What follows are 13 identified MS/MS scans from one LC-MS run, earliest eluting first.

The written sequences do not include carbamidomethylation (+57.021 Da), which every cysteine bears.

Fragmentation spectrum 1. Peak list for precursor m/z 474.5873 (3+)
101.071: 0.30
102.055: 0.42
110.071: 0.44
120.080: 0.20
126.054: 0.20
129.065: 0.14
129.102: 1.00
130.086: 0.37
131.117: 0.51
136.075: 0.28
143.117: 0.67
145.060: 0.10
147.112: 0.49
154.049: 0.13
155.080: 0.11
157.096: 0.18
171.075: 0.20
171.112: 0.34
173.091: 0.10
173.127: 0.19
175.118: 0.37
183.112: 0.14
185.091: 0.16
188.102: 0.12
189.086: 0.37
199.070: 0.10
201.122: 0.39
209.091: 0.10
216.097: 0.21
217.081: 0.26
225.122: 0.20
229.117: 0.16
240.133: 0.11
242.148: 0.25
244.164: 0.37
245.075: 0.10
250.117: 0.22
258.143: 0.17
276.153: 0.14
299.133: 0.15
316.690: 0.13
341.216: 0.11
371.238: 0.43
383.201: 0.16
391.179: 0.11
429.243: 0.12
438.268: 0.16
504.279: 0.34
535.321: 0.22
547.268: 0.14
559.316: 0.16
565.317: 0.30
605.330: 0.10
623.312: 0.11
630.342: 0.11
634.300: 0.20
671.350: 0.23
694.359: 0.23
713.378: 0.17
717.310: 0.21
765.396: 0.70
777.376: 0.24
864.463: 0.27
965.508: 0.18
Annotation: [(101.07, "Q immonium"), (102.06, "E immonium"), (110.07, "H immonium"), (175.12, "y1"), (225.12, "b2-17"), (242.15, "b2"), (371.24, "y3"), (383.20, "y7^2"), (565.32, "y5"), (694.36, "y6"), (765.40, "y7"), (864.46, "y8"), (965.51, "y9")]
Top candidate: LQNTTVAEGHPVR
Match probability: 0.99
PTMs: none
Chemical formula: C60H100N20O20
Monoisotopic mass: 1420.7423 Da
Error: -1.5 ppm
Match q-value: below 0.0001
Protein: Palladin (PALLD, A0A671WK88)
Location: 1252-1264

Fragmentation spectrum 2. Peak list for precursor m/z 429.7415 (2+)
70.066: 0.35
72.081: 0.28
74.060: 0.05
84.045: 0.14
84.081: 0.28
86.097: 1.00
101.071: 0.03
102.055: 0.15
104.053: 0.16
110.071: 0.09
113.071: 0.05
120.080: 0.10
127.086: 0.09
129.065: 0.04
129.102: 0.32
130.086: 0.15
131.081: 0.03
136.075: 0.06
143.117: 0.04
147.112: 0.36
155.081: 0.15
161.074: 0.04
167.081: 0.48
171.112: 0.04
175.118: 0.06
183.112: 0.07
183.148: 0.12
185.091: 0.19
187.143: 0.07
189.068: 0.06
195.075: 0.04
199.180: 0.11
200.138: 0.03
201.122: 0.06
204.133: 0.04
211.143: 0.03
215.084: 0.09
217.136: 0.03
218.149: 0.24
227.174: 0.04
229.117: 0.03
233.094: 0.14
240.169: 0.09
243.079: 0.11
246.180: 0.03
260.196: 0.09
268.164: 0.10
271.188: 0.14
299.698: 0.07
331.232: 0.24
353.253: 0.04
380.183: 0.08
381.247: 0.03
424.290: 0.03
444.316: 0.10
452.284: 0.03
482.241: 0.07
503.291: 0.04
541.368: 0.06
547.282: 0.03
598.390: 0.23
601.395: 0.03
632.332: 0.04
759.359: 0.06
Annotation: [(70.07, "P immonium"), (84.05, "E-18 immonium"), (84.08, "K-17 immonium"), (86.10, "L/I immonium"), (102.06, "a1"), (104.05, "M immonium"), (127.09, "int(GP-28)"), (129.10, "y1-18"), (130.09, "y1-17"), (147.11, "y1"), (155.08, "int(GP)"), (161.07, "int(MG-28)"), (183.15, "int(PI-28)"), (189.07, "int(MG)"), (199.18, "int(IL-28)"), (200.14, "y2-18"), (201.12, "y2-17"), (211.14, "int(PI)"), (218.15, "y2"), (227.17, "int(IL)"), (233.09, "a2"), (243.08, "b2-18"), (268.16, "int(GPI)"), (271.19, "y5^2"), (299.70, "y6^2"), (331.23, "y3"), (381.25, "int(GPIL)"), (444.32, "y4"), (541.37, "y5"), (598.39, "y6")]
Top candidate: EMGPILAK
Match probability: 0.99
PTMs: none
Chemical formula: C38H67N9O11S
Monoisotopic mass: 857.4681 Da
Error: +0.4 ppm
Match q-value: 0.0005
Protein: Envoplakin-like (LOC115575925, A0A671U1Y1)
Location: 565-572

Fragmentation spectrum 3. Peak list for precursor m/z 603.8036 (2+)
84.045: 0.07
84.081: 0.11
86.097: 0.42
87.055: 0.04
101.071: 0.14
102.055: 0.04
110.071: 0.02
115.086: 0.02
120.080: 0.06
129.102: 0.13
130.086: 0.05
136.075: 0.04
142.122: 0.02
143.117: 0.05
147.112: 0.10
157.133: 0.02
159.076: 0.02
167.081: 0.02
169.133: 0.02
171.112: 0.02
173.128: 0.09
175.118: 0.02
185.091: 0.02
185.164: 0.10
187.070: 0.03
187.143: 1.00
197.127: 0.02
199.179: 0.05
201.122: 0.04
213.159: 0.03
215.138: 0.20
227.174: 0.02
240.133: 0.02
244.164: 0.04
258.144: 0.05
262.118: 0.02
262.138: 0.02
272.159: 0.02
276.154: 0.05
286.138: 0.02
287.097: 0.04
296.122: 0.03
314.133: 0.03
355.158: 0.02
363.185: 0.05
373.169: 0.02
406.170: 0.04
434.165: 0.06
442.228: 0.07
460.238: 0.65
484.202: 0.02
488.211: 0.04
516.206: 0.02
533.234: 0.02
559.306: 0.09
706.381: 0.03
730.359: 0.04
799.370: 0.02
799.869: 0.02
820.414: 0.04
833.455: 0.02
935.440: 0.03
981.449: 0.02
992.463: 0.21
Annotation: [(84.05, "E-18 immonium"), (84.08, "K-17 immonium"), (86.10, "L/I immonium"), (87.06, "N immonium"), (102.06, "E immonium"), (120.08, "F immonium"), (129.10, "y1-18"), (130.09, "y1-17"), (143.12, "int(LG-28)"), (147.11, "y1"), (167.08, "int(PS-18)"), (171.11, "int(LG)"), (185.09, "int(PS)"), (187.14, "a2"), (197.13, "b2-18"), (215.14, "b2"), (244.16, "a3"), (258.14, "y2-18"), (262.12, "int(NF)"), (272.16, "b3"), (276.15, "y2"), (286.14, "int(LGD)"), (287.10, "int(GDN)"), (296.12, "int(PSE-18)"), (314.13, "int(PSE)"), (363.19, "y3"), (434.17, "int(GDNF)"), (442.23, "y4-18"), (460.24, "y4"), (484.20, "b5-17"), (559.31, "y5"), (820.41, "y7"), (935.44, "y8"), (992.46, "y9")]
Top candidate: TLGDNFVPSEK
Match probability: 0.99
PTMs: none
Chemical formula: C53H83N13O19
Monoisotopic mass: 1205.5928 Da
Error: -0.1 ppm
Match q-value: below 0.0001
Protein: Valine--tRNA ligase (VARS1, A0A671YKS2)
Location: 970-980

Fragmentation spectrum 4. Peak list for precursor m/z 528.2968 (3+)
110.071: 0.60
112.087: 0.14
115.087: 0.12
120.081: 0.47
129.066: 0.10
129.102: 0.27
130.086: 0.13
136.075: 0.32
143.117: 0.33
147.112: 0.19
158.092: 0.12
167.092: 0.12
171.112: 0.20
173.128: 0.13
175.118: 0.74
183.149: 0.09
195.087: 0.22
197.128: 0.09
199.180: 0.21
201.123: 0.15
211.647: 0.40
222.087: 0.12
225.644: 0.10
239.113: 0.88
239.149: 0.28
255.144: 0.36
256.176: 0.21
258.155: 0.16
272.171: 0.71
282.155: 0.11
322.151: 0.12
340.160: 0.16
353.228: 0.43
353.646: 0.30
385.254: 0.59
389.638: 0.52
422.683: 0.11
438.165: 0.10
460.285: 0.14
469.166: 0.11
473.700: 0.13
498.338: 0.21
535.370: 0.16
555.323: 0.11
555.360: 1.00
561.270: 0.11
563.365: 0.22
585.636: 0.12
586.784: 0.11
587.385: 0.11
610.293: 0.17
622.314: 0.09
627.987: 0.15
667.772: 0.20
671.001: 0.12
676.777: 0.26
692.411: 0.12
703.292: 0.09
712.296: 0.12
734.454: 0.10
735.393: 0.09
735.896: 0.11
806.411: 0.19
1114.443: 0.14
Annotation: [(110.07, "H immonium"), (112.09, "R-17 immonium"), (120.08, "F immonium"), (143.12, "a2"), (158.09, "y1-17"), (171.11, "b2"), (175.12, "y1"), (587.39, "y5"), (734.45, "y6"), (735.39, "y13^2"), (735.90, "y13^2+i")]
Top candidate: LGELQGNHFTVVIR
Match probability: 0.90
PTMs: none
Chemical formula: C71H115N21O20
Monoisotopic mass: 1581.8627 Da
Error: +3.7 ppm
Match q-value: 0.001
Protein: Pseudouridylate synthase 7 homolog (PUS7, A0A671YT09)
Location: 305-318

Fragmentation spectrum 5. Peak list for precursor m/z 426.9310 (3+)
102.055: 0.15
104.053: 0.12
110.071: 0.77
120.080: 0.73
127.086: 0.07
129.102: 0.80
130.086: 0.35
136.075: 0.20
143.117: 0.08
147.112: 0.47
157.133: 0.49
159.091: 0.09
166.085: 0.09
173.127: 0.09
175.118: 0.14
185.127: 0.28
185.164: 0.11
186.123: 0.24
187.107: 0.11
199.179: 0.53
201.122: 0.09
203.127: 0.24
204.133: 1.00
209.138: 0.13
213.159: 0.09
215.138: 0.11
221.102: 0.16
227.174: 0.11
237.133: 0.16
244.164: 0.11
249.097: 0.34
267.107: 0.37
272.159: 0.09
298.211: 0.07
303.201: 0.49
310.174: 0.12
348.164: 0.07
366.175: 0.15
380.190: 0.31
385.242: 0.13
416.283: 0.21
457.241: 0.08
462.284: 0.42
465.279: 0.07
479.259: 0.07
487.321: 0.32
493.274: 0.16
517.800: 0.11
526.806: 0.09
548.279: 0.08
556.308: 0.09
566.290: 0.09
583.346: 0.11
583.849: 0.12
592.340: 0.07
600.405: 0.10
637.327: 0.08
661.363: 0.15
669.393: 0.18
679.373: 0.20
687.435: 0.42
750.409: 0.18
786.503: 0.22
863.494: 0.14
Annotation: [(102.06, "E immonium"), (110.07, "H immonium"), (129.10, "y1-18"), (130.09, "y1-17"), (147.11, "y1"), (157.13, "int(IA-28)"), (173.13, "int(SI-28)"), (185.13, "int(IA)"), (185.16, "int(LV-28)"), (186.12, "y2-18"), (187.11, "y2-17"), (199.18, "a2"), (201.12, "int(SI)"), (204.13, "y2"), (209.14, "int(HV-28)"), (213.16, "int(LV)"), (227.17, "b2"), (237.13, "int(HV)"), (244.16, "y5^2"), (249.10, "int(EH-18)"), (267.11, "int(EH)"), (272.16, "int(SIA)"), (298.21, "int(IAL)"), (303.20, "y3"), (348.16, "int(EHV-18)"), (366.18, "int(EHV)"), (380.19, "int(LEH)"), (385.24, "y8-17^2"), (416.28, "y4"), (462.28, "y9^2"), (465.28, "a4"), (479.26, "int(LEHV)"), (487.32, "y5"), (493.27, "b4"), (517.80, "y10-18^2"), (526.81, "y10^2"), (583.35, "y11^2"), (583.85, "y11^2+i"), (592.34, "b5"), (600.41, "y6"), (661.36, "b6-18"), (679.37, "b6"), (687.44, "y7"), (786.50, "y8"), (863.49, "b8")]
Top candidate: LLEHVSIALVGK
Match probability: 0.99
PTMs: none
Chemical formula: C59H103N15O16
Monoisotopic mass: 1277.7707 Da
Error: +0.4 ppm
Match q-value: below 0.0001
Protein: CTP synthase (CTPS1, A0A671WKC8)
Location: 307-318

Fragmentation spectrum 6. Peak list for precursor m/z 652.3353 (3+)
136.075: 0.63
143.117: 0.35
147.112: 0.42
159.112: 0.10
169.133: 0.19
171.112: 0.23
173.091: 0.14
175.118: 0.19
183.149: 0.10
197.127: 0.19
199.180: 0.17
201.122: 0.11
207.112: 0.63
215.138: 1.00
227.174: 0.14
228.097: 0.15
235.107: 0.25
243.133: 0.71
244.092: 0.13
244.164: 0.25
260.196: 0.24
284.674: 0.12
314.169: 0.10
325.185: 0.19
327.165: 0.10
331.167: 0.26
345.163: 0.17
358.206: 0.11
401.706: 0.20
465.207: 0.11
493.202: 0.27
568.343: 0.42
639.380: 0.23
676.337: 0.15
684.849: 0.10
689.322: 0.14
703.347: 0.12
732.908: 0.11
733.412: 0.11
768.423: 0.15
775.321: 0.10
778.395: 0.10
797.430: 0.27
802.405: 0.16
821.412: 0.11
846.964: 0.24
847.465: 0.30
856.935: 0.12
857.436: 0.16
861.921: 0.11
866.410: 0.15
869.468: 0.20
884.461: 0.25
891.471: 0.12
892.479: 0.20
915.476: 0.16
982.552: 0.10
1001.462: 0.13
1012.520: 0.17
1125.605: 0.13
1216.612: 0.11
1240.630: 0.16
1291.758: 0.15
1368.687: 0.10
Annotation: [(147.11, "y1"), (215.14, "a2"), (243.13, "b2"), (260.20, "y2"), (314.17, "b3"), (676.34, "y12-17^2"), (684.85, "y12^2"), (821.41, "y15^2"), (856.94, "y16^2"), (857.44, "y16^2+i"), (884.46, "y8"), (1012.52, "y9"), (1125.61, "y10"), (1240.63, "y11"), (1368.69, "y12")]
Top candidate: LEASSVQDIQGHMEAVIK
Match probability: 0.99
PTMs: none
Chemical formula: C83H139N23O29S
Monoisotopic mass: 1953.9830 Da
Error: +0.6 ppm
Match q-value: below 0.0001
Probably co-isolated: VAPEEHPVLLTEAPLNPK, charge 3, m/z 652.03; its peaks: b2 171.11, y2 244.16, y3 358.21, y5 568.34, y6 639.38, y7 768.42, y8 869.47, y9 982.55, y12 1291.76

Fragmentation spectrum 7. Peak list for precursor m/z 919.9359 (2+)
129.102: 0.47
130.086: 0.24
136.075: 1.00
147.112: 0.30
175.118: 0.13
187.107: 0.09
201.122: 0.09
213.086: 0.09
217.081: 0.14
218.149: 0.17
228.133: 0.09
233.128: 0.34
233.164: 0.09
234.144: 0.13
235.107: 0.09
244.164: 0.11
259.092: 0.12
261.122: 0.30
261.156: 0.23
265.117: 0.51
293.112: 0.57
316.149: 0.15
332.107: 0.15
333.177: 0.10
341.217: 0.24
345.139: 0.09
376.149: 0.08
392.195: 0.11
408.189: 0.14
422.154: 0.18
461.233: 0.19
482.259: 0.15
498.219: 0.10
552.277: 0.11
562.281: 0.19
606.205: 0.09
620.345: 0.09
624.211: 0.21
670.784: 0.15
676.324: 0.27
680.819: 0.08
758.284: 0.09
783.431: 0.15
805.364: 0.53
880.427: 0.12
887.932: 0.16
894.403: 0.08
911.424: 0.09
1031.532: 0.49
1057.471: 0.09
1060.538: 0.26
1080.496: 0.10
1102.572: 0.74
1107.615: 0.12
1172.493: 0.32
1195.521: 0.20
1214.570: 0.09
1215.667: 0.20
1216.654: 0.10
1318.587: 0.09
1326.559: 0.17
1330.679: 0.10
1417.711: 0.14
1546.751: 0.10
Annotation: [(129.10, "y1-18"), (130.09, "y1-17"), (136.08, "Y immonium"), (147.11, "y1"), (201.12, "y2-17"), (217.08, "int(ES)"), (218.15, "y2"), (259.09, "int(EE)"), (265.12, "a2"), (293.11, "b2"), (316.15, "y3-17"), (332.11, "int(ESD)"), (333.18, "y3"), (345.14, "int(ENT)"), (422.15, "b3"), (461.23, "y5"), (562.28, "y6"), (606.21, "b5-18"), (624.21, "b5"), (676.32, "y7"), (805.36, "y8"), (911.42, "parent-17^2"), (1031.53, "y10"), (1102.57, "y11"), (1330.68, "y13"), (1417.71, "y14"), (1546.75, "y15")]
Top candidate: YEESDIALLENTGADAK
Match probability: 0.99
PTMs: none
Chemical formula: C78H123N19O32
Monoisotopic mass: 1837.8582 Da
Error: -0.5 ppm
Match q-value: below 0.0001
Protein: protein-histidine N-methyltransferase (SETD3, A0A671XGC4)
Location: 502-518

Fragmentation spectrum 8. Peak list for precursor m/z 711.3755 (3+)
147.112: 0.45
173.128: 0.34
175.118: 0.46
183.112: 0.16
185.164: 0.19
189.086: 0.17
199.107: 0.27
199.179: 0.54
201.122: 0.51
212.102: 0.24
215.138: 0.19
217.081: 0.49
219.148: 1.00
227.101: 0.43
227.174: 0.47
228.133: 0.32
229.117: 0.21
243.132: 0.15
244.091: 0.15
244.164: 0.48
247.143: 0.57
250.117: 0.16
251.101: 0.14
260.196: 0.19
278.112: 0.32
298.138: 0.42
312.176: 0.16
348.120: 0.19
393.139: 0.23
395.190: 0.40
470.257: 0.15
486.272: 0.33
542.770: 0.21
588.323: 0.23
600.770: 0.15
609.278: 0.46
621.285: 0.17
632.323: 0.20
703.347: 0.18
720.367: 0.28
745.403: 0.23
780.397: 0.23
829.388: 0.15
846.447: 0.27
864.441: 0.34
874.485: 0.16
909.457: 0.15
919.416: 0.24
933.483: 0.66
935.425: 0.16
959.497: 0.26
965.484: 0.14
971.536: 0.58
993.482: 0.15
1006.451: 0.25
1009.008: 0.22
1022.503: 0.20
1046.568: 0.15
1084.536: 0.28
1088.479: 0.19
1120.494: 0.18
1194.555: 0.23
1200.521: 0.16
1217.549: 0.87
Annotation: [(147.11, "y1"), (199.18, "a2"), (227.17, "b2"), (244.16, "y2"), (470.26, "b4"), (486.27, "y9^2"), (864.44, "b8"), (874.49, "y8"), (971.54, "y9")]
Top candidate: LLDQPPAEPEAPTDVTTLPK
Match probability: 0.90
PTMs: none
Chemical formula: C95H154N22O33
Monoisotopic mass: 2131.1049 Da
Error: -0.1 ppm
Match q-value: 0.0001
Protein: Thymopoietin b (TMPO, A0A671VAU6)
Location: 131-150

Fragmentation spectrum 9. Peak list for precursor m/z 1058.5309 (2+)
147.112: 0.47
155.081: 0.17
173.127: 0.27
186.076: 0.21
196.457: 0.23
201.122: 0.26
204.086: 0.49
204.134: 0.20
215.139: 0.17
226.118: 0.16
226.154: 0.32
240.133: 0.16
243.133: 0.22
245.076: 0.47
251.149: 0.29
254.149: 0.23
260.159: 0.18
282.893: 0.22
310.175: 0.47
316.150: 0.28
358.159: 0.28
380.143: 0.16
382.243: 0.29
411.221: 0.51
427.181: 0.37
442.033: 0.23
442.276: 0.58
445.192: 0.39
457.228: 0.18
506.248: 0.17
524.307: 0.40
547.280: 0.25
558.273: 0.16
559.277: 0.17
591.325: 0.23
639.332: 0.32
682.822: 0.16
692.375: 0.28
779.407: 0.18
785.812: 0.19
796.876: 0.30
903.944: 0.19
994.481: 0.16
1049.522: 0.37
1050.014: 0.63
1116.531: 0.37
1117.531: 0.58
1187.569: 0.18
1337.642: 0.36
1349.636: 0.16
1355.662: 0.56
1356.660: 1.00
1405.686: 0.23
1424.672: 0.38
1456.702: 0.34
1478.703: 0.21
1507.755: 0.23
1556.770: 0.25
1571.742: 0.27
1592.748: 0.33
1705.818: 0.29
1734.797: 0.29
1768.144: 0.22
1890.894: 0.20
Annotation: [(147.11, "y1"), (155.08, "int(PG)"), (215.14, "int(LT)"), (226.15, "b2"), (243.13, "int(EL)"), (254.15, "int(PGV)"), (310.18, "y2"), (358.16, "int(ELD)"), (382.24, "b4"), (411.22, "y3"), (524.31, "y4"), (639.33, "y5"), (682.82, "b12^2"), (692.38, "b6"), (779.41, "b7"), (796.88, "b14^2"), (903.94, "b16^2"), (994.48, "y17^2"), (1049.52, "parent-18^2"), (1050.01, "parent-17^2"), (1116.53, "b10-18"), (1337.64, "y11"), (1424.67, "y12"), (1571.74, "y13"), (1592.75, "b14"), (1705.82, "b15"), (1734.80, "y14"), (1890.89, "y16")]
Top candidate: KPGVYFSPEETELDLTYK
Match probability: 0.99
PTMs: none
Chemical formula: C98H146N20O32
Monoisotopic mass: 2115.0412 Da
Error: +2.9 ppm
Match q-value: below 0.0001
Protein: Glucose-6-phosphate 1-dehydrogenase (G6PD, A0A671W2T6)
Location: 435-452

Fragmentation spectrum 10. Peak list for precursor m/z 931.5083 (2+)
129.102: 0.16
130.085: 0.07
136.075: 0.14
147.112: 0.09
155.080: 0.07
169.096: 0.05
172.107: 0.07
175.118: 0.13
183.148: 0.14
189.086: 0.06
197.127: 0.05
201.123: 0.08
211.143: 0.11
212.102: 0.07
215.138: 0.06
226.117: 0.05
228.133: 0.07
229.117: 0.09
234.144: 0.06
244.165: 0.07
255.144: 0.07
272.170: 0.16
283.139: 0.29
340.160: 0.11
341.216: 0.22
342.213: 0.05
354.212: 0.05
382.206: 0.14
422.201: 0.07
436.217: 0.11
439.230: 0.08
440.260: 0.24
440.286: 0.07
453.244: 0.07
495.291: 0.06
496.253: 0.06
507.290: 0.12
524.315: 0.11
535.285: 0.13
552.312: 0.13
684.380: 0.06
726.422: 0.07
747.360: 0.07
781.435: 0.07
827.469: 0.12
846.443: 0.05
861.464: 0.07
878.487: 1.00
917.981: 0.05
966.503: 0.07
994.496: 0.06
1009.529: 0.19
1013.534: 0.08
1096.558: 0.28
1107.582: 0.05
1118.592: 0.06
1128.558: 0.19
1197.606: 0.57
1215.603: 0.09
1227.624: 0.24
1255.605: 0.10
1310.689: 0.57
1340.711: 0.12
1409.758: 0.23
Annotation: [(155.08, "int(GP)"), (169.10, "int(PA)"), (175.12, "y1"), (183.15, "int(IP-28)"), (189.09, "int(TS)"), (197.13, "int(IT-18)"), (211.14, "int(IP)"), (212.10, "int(GPG)"), (215.14, "int(IT)"), (228.13, "int(QV)"), (255.14, "y2-17"), (272.17, "y2"), (283.14, "int(PGQ)"), (340.16, "int(GPGQ)"), (341.22, "int(QVI)"), (382.21, "int(PGQV)"), (436.22, "b5-17"), (440.26, "y4"), (453.24, "b5"), (495.29, "int(PGQVI)"), (524.32, "a6"), (535.29, "b6-17"), (552.31, "b6"), (684.38, "y6"), (781.44, "y7"), (846.44, "y16^2"), (861.46, "y8-17"), (878.49, "y8"), (966.50, "b10-18"), (1009.53, "y9"), (1096.56, "y10"), (1197.61, "y11"), (1310.69, "y12"), (1409.76, "y13")]
Top candidate: LGPGQVITSMPPMIPAPR
Match probability: 0.99
PTMs: none
Chemical formula: C83H140N22O22S2
Monoisotopic mass: 1860.9954 Da
Error: +3.6 ppm
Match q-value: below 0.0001
Protein: Splicing factor 3A subunit 1 (SF3A1, A0A671UT06)
Location: 598-615
Probably co-isolated: AFTGFIVDADTPGIQVGR, charge 2, m/z 932.48; its peaks: y7 726.42, y8 827.47, y10 1013.53, y11 1128.56, y12 1227.62, y13 1340.71

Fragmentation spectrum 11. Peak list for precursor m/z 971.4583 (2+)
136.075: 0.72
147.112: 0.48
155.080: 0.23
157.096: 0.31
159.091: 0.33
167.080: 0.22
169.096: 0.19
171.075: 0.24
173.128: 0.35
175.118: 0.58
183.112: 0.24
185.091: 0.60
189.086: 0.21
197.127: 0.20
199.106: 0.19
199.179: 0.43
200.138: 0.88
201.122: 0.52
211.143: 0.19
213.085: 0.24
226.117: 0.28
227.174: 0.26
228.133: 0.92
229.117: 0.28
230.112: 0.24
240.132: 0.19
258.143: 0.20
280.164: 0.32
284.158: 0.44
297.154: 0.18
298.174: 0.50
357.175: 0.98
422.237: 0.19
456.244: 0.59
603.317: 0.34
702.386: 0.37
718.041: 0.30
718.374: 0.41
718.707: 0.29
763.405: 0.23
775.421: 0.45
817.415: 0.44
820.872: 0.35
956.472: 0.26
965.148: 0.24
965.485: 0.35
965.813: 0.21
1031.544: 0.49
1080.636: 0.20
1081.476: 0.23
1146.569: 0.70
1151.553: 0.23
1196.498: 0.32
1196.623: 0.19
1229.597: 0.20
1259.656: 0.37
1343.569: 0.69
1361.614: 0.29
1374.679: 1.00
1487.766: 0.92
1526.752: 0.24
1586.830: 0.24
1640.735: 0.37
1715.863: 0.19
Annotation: [(147.11, "y1"), (171.08, "b2-18"), (189.09, "b2"), (258.14, "y2-17"), (284.16, "b3-18"), (422.24, "y3"), (820.87, "y14^2"), (1081.48, "y9"), (1196.50, "y10"), (1343.57, "y11"), (1640.74, "y14")]
Top candidate: STLPSIFDDNSDDLFQK
Match probability: 0.90
PTMs: none
Chemical formula: C85H128N20O32
Monoisotopic mass: 1940.9004 Da
Error: +0.9 ppm
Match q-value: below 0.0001
Protein: WASH complex subunit 2-like (washc2c, A0A671YUX0)
Location: 2579-2595
Probably co-isolated: NIEVIDLDTIDVSNLNR, charge 2, m/z 972.01; its peaks: y1 175.12, b2 228.13, b3 357.18, b4 456.24, y5 603.32, y6 702.39, y7 817.42, y9 1031.54, y10 1146.57, y11 1259.66, y12 1374.68, y13 1487.77, y14 1586.83, y15 1715.86

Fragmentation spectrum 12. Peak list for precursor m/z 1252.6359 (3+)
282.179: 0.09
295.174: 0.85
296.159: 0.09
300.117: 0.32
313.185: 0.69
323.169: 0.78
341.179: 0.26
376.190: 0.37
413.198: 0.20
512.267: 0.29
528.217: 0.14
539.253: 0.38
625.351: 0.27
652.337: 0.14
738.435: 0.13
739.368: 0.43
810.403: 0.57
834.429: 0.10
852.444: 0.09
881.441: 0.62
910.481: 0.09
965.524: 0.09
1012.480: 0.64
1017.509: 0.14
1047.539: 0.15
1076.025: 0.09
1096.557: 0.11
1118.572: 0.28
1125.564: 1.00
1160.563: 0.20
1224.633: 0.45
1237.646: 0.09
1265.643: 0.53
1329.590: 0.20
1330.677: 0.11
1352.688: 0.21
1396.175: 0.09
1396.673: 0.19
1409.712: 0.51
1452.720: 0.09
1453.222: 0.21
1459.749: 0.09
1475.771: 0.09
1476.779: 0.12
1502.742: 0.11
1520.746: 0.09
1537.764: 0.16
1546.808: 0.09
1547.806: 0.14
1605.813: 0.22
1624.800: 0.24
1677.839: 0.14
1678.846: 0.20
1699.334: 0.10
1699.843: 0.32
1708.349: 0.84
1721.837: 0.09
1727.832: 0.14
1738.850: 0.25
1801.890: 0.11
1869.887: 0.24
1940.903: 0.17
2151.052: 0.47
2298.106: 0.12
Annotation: [(282.18, "int(PLA)"), (300.12, "int(PSD)"), (313.19, "a4"), (323.17, "b4-18"), (341.18, "b4"), (376.19, "y4"), (413.20, "int(PSDL)"), (512.27, "int(PSDLV)"), (539.25, "y5"), (625.35, "int(PSDLVL)"), (652.34, "y6"), (739.37, "y7"), (810.40, "y8"), (834.43, "b9-18"), (852.44, "b9"), (881.44, "y9"), (965.52, "b10"), (1012.48, "y10"), (1076.03, "y21^2"), (1125.56, "y11"), (1224.63, "y12"), (1352.69, "y13"), (1396.18, "y27^2"), (1396.67, "y27^2+i"), (1409.71, "y14"), (1452.72, "y28^2"), (1453.22, "y28^2+i"), (1520.75, "y15-17"), (1537.76, "y15"), (1605.81, "b16"), (1624.80, "y16"), (1699.33, "y33-18^2"), (1699.84, "y33-17^2"), (1708.35, "y33^2"), (1738.85, "y17"), (1869.89, "y18"), (1940.90, "y19"), (2151.05, "y21"), (2298.11, "y22")]
Top candidate: GPSVPSDLVLIGDHAFPLAMNSQGQVLMAASLYGSGR
Match probability: 0.99
PTMs: none
Chemical formula: C165H263N45O51S2
Monoisotopic mass: 3754.8811 Da
Error: +1.3 ppm
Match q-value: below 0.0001
Protein: Si:ch211-210b2.2 (LOC115569421, A0A671TIB5)
Location: 28-64

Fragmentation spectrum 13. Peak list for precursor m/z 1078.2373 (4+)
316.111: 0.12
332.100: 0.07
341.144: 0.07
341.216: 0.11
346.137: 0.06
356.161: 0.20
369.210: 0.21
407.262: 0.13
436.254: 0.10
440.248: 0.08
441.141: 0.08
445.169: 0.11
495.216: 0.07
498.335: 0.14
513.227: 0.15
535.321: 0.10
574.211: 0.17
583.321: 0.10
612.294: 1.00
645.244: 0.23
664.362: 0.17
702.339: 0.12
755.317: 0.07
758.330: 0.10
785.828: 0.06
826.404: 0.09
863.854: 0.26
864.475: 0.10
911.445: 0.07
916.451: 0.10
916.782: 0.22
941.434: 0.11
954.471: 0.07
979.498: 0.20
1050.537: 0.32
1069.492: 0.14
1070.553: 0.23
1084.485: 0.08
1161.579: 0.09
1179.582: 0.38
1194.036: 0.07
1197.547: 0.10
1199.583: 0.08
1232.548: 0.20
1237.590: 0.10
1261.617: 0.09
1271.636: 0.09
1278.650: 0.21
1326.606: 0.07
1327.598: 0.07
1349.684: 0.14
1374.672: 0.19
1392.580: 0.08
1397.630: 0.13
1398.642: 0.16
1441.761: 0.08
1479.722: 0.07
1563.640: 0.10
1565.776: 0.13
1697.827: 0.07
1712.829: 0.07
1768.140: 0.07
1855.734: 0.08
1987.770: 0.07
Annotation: [(316.11, "int(EAD)"), (332.10, "int(CGN)"), (341.14, "b4"), (369.21, "int(PTAV)"), (407.26, "y3"), (436.25, "int(PPQL)"), (495.22, "b6-18"), (513.23, "b6"), (535.32, "y4"), (583.32, "int(PPQLF)"), (612.29, "b7"), (664.36, "y5"), (864.48, "y7"), (916.45, "b10-18"), (979.50, "y8"), (1050.54, "y9"), (1161.58, "y10-18"), (1179.58, "y10"), (1261.62, "y11-17"), (1278.65, "y11"), (1349.68, "y12"), (1712.83, "y15")]
Top candidate: AGDPTAVPPQLFNEDQYCGNYEMFSEAVEADTVEQFLK
Match probability: 0.90
PTMs: only the fixed ones
Chemical formula: C190H277N45O66S2
Monoisotopic mass: 4308.9144 Da
Error: +1.3 ppm
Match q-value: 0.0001
Protein: SH3 domain-binding glutamic acid-rich-like protein 3 (SH3BGRL3, A0A671UT64)
Location: 61-98

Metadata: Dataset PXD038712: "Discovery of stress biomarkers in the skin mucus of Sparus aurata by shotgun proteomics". This one is from Sparus aurata. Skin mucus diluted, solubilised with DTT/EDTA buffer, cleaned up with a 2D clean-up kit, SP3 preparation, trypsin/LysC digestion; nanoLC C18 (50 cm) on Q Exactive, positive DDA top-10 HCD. The sample: material: skin mucus; treatment: hypoxia. Enzyme: trypsin. The instrument was Q Exactive.